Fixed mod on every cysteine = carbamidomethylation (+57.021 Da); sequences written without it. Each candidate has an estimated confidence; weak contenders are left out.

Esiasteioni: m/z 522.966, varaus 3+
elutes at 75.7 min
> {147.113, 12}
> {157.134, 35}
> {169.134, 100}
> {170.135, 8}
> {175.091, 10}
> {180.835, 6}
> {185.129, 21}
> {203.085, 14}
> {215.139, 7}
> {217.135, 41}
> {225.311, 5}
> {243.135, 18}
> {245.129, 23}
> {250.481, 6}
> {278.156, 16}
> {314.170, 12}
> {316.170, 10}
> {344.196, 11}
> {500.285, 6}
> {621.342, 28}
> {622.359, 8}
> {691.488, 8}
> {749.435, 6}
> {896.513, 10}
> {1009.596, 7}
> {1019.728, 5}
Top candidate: LMALELFKPFVMK
Posterior probability: 99%
Modified residues: none; Calculated mass: 1565.8714 Da; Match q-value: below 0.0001; Source protein: DNA-directed RNA polymerase subunit beta' (rpoC, P9WGY7); Residues: 446-458; Species: Mycobacterium tuberculosis; Residues the ladder does not order: L1-M2, L4-E5, P9-V11
Fragment assignments:
147.113 → y1
217.135 → a2
245.129 → b2
278.156 → y2
314.170 → ALE internal
316.170 → b3
344.196 → PFV internal
621.342 → y5
749.435 → y6
896.513 → y7
1009.596 → y8

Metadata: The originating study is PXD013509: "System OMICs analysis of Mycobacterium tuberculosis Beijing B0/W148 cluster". Sample origin: Mycobacterium tuberculosis. Conditions of this sample: material: cells; medium: Middlebrook 7H9 with OADC; extract: whole-cell lysate, in-gel trypsin digest. The proteins had been digested by trypsin. The instrument used was Q Exactive.